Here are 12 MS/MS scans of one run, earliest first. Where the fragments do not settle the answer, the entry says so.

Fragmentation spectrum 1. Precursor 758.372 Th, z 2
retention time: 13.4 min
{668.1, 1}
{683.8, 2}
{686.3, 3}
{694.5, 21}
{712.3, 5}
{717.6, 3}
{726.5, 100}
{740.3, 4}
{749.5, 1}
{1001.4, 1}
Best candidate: [+229.1629]-AM[+15.9949]QEC[+57.0215]M[+15.9949]QK[+229.1629], 60% or something unlisted, 40%
Fragment assignments: no assignments

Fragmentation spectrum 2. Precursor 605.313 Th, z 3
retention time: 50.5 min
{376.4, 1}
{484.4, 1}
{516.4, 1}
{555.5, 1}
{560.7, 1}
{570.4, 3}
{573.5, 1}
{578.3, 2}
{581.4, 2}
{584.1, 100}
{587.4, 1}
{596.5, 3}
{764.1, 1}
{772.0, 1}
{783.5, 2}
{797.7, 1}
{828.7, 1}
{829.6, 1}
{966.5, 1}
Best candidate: [+229.1629]-YFNEM[+15.9949]SAQGLRPR, 90%
Fragment assignments: 783.5 b4

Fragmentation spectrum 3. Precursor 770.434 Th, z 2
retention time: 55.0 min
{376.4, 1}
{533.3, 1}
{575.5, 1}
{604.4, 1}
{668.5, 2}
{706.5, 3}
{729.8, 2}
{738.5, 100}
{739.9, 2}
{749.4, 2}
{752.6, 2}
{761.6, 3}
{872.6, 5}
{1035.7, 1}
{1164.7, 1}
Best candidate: [+229.1629]-QM[+15.9949]YPSIQAK[+229.1629], 90%
Fragment assignments: 376.4 y1; 575.5 y3; 761.6 p-H2O 2+; 872.6 y6

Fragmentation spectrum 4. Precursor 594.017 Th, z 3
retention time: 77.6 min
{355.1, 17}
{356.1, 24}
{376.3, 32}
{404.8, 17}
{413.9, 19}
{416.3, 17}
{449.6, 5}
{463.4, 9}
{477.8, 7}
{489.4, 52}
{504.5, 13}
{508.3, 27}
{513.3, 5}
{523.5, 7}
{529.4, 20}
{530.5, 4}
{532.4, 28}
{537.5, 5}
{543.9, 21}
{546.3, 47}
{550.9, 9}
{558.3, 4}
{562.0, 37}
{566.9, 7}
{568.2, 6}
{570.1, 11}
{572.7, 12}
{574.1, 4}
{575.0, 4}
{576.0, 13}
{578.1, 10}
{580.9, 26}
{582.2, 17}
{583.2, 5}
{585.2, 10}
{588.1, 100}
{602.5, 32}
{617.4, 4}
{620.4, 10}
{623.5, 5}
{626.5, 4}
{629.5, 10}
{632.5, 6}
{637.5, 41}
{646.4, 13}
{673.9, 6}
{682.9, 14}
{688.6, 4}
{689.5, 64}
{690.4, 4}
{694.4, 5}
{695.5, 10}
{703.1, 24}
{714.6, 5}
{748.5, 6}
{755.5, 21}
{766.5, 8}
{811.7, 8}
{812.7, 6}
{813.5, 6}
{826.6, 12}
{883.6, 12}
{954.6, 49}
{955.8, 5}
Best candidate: [+229.1629]-ADLPEQAHSIIK[+229.1629], 99%
Fragment assignments: 376.3 y1; 413.9 y5 2+; 416.3 b2; 477.8 b7 2+; 489.4 y2; 504.5 y7-H2O 2+; 513.3 y7 2+; 529.4 b3; 530.5 b3 13C; 546.3 b8 2+; 578.1 y8 2+; 580.9 b9-H2O 2+; 588.1 p-H2O 3+; 602.5 y3; 637.5 b10-H2O 2+; 646.4 b10 2+; 682.9 y10 2+; 689.5 y4; 690.4 y4 13C; 703.1 b11 2+; 755.5 b5; 826.6 y5; 883.6 b6; 954.6 b7; 955.8 b7 13C

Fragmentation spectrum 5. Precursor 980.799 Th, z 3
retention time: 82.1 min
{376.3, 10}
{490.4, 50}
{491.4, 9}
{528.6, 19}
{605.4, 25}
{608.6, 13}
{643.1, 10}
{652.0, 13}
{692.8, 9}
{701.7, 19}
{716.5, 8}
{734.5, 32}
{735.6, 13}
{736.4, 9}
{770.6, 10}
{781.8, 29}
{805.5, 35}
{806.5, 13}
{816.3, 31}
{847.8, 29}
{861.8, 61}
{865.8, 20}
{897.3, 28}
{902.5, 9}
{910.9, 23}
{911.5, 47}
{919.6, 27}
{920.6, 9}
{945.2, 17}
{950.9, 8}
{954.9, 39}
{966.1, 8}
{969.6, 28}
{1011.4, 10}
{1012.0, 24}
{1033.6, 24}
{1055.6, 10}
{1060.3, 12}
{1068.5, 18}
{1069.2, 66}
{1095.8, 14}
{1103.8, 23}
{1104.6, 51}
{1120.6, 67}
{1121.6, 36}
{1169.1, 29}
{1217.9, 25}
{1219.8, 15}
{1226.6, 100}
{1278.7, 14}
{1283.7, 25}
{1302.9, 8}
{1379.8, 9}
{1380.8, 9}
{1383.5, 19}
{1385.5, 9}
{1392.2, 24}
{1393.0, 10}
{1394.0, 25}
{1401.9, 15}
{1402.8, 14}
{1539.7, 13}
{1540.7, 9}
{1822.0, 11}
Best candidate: [+229.1629]-RPIGSWEC[+57.0215]SVC[+57.0215]C[+57.0215]VSNNAEDNK[+229.1629], 99%
Fragment assignments: 376.3 y1; 490.4 y2; 491.4 y2 13C; 528.6 b7 2+; 605.4 y3; 608.6 b8 2+; 652.0 b9 2+; 701.7 b10 2+; 716.5 y4-H2O; 734.5 y4; 735.6 y4 13C; 770.6 y11 2+; 781.8 b11 2+; 805.5 y5; 806.5 y5 13C; 861.8 b12 2+; 910.9 b13 2+; 919.6 y6; 920.6 y6 13C; 954.9 b14 2+; 1011.4 b15 2+; 1033.6 y7; 1055.6 b7; 1068.5 b16 2+; 1120.6 y8; 1121.6 y8 13C; 1219.8 y9; 1379.8 y10; 1380.8 y10 13C; 1401.9 b10; 1402.8 b10 13C; 1539.7 y11; 1540.7 y11 13C

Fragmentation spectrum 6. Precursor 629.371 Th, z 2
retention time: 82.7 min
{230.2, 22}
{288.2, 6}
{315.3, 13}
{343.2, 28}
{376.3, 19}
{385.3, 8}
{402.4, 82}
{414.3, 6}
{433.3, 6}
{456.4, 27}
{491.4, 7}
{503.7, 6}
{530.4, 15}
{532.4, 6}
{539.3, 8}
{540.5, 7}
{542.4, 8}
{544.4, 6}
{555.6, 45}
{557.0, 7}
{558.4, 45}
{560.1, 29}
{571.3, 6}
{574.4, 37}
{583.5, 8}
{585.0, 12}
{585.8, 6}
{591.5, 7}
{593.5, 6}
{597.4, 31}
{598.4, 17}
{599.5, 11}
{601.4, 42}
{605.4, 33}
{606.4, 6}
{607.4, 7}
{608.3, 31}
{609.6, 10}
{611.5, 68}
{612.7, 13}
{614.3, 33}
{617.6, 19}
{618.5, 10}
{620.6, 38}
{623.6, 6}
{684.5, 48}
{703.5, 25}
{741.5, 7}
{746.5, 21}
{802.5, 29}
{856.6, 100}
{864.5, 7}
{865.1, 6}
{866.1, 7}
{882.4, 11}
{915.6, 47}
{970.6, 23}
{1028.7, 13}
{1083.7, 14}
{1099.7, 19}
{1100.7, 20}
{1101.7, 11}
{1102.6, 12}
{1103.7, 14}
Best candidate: [+229.1629]-LLVEGDNLR, 99%
Fragment assignments: 288.2 y2; 315.3 a1; 343.2 b1; 385.3 y3-NH3; 402.4 y3; 456.4 b2; 555.6 b3; 574.4 y5; 620.6 p-H2O 2+; 684.5 b4; 703.5 y6; 741.5 b5; 802.5 y7; 856.6 b6; 915.6 y8; 970.6 b7; 1083.7 b8

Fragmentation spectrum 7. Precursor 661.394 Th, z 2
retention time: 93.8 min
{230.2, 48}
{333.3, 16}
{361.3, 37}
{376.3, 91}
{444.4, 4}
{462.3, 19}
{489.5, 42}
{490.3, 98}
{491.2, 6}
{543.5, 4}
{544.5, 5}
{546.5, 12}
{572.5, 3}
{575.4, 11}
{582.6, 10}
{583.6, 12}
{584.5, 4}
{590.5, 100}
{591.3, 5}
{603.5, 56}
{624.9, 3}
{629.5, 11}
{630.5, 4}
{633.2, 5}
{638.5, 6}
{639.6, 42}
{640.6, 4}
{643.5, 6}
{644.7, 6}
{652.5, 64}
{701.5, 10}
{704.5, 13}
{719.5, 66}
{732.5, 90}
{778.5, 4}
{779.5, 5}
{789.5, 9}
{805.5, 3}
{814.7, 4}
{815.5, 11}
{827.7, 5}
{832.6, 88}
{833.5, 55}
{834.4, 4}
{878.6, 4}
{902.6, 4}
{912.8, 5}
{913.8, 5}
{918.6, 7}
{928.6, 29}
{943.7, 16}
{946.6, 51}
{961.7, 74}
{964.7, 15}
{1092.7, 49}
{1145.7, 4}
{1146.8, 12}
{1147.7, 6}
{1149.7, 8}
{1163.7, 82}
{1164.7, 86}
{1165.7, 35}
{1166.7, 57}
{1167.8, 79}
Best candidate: [+229.1629]-MELETIK[+229.1629], 99%
Fragment assignments: 333.3 a1; 361.3 b1; 376.3 y1; 462.3 a2; 489.5 y2; 490.3 b2; 491.2 b2 13C; 572.5 y3-H2O; 575.4 a3; 590.5 y3; 603.5 b3; 652.5 p-H2O 2+; 701.5 y4-H2O; 704.5 a4; 719.5 y4; 732.5 b4; 805.5 a5; 814.7 y5-H2O; 815.5 b5-H2O or y5-NH3; 832.6 y5; 918.6 a6; 928.6 b6-H2O; 943.7 y6-H2O; 946.6 b6; 961.7 y6

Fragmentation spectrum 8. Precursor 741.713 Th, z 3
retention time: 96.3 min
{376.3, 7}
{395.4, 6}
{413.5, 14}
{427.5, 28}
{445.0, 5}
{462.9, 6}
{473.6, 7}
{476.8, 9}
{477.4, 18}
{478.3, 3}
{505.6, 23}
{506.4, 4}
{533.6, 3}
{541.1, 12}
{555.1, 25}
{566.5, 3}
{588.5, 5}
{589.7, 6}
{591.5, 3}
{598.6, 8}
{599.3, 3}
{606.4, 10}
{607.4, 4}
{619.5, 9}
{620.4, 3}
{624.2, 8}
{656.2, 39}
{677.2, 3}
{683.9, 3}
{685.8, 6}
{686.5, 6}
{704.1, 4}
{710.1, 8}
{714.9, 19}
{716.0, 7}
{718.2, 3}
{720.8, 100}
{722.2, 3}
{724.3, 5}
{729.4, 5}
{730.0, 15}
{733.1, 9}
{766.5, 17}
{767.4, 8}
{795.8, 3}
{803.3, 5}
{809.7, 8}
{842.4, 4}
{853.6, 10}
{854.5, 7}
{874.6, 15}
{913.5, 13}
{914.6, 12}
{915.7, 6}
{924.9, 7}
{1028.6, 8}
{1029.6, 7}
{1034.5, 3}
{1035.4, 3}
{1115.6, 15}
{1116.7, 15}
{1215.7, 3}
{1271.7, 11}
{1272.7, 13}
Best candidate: [+229.1629]-EM[+15.9949]LPHVGVSDFC[+57.0215]ETK[+229.1629], 99%
Fragment assignments: 376.3 y1; 427.5 b5 2+; 476.8 b6 2+; 477.4 y2; 505.6 b7 2+; 555.1 b8 2+; 588.5 y3-H2O; 591.5 a3; 606.4 y3; 607.4 y3 13C; 619.5 b3; 620.4 b3 13C; 656.2 b10 2+; 720.8 b11-H2O 2+; 729.4 b11 2+; 766.5 y4; 767.4 y4 13C; 809.7 b12 2+; 853.6 b5; 854.5 b5 13C; 913.5 y5; 1028.6 y6; 1115.6 y7; 1271.7 y9

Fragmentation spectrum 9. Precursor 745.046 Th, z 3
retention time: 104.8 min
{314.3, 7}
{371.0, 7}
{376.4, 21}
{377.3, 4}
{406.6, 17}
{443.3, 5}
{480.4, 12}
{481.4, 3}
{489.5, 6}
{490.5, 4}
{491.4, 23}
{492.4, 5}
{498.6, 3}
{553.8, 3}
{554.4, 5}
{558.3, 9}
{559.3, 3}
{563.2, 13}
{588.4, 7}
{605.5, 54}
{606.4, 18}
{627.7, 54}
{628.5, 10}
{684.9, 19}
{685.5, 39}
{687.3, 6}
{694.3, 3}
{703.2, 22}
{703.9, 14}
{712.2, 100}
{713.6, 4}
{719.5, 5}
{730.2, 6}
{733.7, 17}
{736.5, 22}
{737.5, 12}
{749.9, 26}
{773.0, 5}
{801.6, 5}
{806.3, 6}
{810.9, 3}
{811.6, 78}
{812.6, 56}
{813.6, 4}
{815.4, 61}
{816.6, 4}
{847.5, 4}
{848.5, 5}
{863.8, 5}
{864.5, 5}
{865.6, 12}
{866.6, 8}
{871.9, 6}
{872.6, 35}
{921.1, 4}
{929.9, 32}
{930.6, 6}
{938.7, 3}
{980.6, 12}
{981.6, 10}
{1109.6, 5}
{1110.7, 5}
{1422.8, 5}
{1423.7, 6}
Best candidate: [+229.1629]-LHFLAPSEEDEMNDK[+229.1629], 99%
Fragment assignments: 314.3 b3 2+; 371.0 b4 2+; 376.4 y1; 377.3 y1 13C; 406.6 b5 2+; 480.4 b2; 481.4 b2 13C; 489.5 b7-H2O 2+; 491.4 y2; 492.4 y2 13C; 498.6 b7 2+; 563.2 b8 2+; 588.4 y3-NH3; 605.5 y3; 606.4 y3 13C; 627.7 b9 2+; 684.9 b10 2+; 712.2 y10 2+; 719.5 y4-NH3; 736.5 y4; 737.5 y4 13C; 749.9 b11 2+; 811.6 b5; 815.4 b12 2+; 847.5 y5-H2O; 848.5 y5-NH3; 865.6 y5; 866.6 y5 13C; 871.9 b13 2+; 929.9 b14 2+; 980.6 y6; 1109.6 y7; 1422.8 y10

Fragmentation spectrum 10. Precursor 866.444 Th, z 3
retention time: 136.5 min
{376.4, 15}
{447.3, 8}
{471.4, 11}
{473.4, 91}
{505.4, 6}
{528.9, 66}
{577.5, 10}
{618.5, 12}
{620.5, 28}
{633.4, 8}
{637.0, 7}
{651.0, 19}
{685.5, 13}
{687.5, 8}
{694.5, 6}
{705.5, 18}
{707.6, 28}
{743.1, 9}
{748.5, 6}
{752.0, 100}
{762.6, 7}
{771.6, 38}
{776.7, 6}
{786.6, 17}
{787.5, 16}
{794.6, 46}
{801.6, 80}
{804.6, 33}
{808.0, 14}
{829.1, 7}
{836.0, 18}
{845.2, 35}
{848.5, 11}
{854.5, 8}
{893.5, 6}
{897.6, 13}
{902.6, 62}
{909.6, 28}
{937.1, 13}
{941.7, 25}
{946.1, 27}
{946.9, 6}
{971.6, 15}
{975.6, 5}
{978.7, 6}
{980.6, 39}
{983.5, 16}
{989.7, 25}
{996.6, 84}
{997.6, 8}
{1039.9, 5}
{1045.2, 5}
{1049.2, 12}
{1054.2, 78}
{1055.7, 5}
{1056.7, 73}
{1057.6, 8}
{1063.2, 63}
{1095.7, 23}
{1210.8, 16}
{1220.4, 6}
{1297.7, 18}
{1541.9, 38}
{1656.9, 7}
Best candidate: [+229.1629]-SSTISVHDPFSDVSDSSFPK[+229.1629], 99%
Fragment assignments: 376.4 y1; 471.4 b7 2+; 473.4 y2; 505.4 b3; 528.9 b8 2+; 577.5 b9 2+; 618.5 b4; 620.5 y3; 651.0 b10 2+; 685.5 b11-H2O 2+; 687.5 b5-H2O; 694.5 b11 2+; 705.5 b5; 707.6 y4; 743.1 b12-H2O 2+; 752.0 b12 2+; 762.6 y12-H2O 2+; 771.6 y12 2+; 786.6 b6-H2O; 794.6 y5; 801.6 b13 2+; 804.6 b6; 829.1 y13 2+; 836.0 b14-H2O 2+; 845.2 b14 2+; 893.5 b15-H2O 2+; 897.6 y14 2+; 902.6 b15 2+; 909.6 y6; 937.1 b16-H2O 2+; 941.7 b7; 946.1 b16 2+; 978.7 y7-H2O; 980.6 b17-H2O 2+; 989.7 b17 2+; 996.6 y7; 997.6 y7 13C; 1054.2 b18-H2O 2+; 1056.7 b8; 1057.6 b8 13C; 1063.2 b18 2+; 1095.7 y8; 1210.8 y9; 1297.7 y10; 1541.9 y12; 1656.9 y13

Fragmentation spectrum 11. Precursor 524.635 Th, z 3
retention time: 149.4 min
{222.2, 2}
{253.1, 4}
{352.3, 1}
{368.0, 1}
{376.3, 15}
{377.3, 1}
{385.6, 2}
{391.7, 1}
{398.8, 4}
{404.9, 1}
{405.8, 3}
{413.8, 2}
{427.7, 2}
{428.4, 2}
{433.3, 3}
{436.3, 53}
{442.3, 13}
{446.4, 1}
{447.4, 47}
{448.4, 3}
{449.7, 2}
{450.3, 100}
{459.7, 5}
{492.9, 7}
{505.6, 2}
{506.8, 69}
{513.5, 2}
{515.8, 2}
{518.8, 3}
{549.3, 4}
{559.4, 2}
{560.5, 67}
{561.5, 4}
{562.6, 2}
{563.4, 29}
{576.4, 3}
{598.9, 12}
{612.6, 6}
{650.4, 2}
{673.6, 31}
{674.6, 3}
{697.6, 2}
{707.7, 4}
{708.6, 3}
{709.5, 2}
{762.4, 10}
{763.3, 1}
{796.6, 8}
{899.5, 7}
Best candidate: [+229.1629]-WC[+57.0215]WHLLAK[+229.1629], 99%
Fragment assignments: 376.3 y1; 377.3 y1 13C; 405.8 y5 2+; 447.4 y2; 448.4 y2 13C; 450.3 b4 2+; 506.8 b5 2+; 560.5 y3; 561.5 y3 13C; 563.4 b6 2+; 576.4 b2; 598.9 b7 2+; 673.6 y4; 674.6 y4 13C; 762.4 b3; 763.3 b3 13C; 899.5 b4

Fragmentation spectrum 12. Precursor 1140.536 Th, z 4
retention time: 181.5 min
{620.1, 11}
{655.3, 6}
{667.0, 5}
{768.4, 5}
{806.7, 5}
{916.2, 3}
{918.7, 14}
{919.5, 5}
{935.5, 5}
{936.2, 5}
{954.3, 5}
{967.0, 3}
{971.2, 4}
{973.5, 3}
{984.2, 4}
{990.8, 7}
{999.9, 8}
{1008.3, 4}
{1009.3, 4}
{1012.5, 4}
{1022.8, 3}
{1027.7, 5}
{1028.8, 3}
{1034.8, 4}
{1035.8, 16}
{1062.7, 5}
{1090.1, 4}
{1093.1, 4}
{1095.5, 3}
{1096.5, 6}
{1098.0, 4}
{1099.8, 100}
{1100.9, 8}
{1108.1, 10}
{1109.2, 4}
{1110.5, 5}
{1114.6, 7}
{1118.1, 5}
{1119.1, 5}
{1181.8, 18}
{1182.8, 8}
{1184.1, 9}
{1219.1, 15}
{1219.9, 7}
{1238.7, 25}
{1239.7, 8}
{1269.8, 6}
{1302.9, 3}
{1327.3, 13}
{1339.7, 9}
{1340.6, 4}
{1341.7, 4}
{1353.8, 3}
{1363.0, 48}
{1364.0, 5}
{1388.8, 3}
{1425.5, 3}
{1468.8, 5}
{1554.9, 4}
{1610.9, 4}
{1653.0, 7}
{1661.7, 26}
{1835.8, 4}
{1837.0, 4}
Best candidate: [+229.1629]-K[+229.1629]EPDAEPAEGEEEEAQPAATDAPNGDLTPEMILSMM[+15.9949]DR, 45% or [+229.1629]-K[+229.1629]EPDAEPAEGEEEEAQPAATDAPNGDLTPEMILSM[+15.9949]MDR, 40%
The doubt is over which residue is modified.
Fragment assignments, assuming the first: 620.1 y10 2+; 655.3 y5; 768.4 y6; 918.7 y16 2+; 1012.5 y8; 1035.8 b15 2+; 1099.8 b16 2+; 1181.8 y22 2+; 1184.1 b18 2+; 1219.1 b19 2+; 1238.7 y10; 1239.7 y10 13C; 1269.8 b20 2+; 1327.3 b21 2+; 1339.7 y11; 1340.6 y11 13C; 1363.0 b22 2+; 1610.9 b27 2+; 1661.7 b28 2+; 1835.8 y16; 1837.0 y16 13C

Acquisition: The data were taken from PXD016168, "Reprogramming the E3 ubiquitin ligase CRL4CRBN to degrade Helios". Organism: Homo sapiens. Sample details: run type: fraction series; strain: Jurkat; material: cells; health: T-cell acute lymphoblastic leukemia cell line; time: 4 hours; tmt channels: vehicle (DMSO) x3, ALV1 1 µM, ALV2 1 µM; fraction: 18. The peptides result from digestion with trypsin. The measurements used Orbitrap Fusion Lumos as the mass spectrometer and CID for fragmentation. Fragments were measured at unit resolution, so match them within 0.5 m/z.